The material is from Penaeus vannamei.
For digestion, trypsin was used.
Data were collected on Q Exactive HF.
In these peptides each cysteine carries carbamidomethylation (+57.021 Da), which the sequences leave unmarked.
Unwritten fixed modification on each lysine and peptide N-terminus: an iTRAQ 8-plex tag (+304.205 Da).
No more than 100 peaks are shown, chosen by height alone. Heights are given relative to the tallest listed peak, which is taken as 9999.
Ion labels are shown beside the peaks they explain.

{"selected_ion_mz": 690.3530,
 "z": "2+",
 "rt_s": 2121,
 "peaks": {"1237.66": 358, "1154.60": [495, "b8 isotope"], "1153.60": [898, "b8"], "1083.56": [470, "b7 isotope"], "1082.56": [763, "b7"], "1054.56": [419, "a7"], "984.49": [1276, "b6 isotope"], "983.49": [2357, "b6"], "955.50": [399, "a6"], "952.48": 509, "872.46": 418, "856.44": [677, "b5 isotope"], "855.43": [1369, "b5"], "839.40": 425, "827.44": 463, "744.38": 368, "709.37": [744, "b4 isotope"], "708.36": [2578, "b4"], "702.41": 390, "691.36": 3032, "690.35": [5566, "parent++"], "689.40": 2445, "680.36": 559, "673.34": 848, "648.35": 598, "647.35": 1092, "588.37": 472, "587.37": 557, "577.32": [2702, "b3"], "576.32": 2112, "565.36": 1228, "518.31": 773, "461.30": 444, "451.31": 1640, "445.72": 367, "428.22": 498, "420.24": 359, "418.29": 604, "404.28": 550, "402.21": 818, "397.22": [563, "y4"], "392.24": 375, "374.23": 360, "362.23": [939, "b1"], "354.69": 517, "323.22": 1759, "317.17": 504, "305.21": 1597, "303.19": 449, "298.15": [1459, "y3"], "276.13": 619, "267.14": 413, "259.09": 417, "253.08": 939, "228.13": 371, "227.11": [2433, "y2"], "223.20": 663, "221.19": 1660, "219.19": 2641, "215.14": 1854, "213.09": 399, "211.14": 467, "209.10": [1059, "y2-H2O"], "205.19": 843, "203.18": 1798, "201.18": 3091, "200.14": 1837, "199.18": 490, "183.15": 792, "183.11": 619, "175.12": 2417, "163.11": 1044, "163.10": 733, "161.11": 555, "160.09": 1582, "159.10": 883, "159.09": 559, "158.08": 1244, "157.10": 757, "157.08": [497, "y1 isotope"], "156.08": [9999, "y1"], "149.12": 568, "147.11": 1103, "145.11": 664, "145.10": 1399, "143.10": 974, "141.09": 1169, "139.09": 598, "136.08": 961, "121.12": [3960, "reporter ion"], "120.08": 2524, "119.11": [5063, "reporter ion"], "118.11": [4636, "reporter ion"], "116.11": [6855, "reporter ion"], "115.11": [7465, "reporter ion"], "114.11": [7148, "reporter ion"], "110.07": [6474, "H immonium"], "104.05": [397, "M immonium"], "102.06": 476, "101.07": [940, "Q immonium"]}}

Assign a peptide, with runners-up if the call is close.
GTNMFQVAAH
Confidence: almost certain
Alternatives: nothing close

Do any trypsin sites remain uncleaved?
None were missed.

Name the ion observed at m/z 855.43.
The signal at m/z 855.43 corresponds to b5, namely the first 5 residues (GTNMF), charge 1+.

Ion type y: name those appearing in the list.
y1, y2, y3 and y4.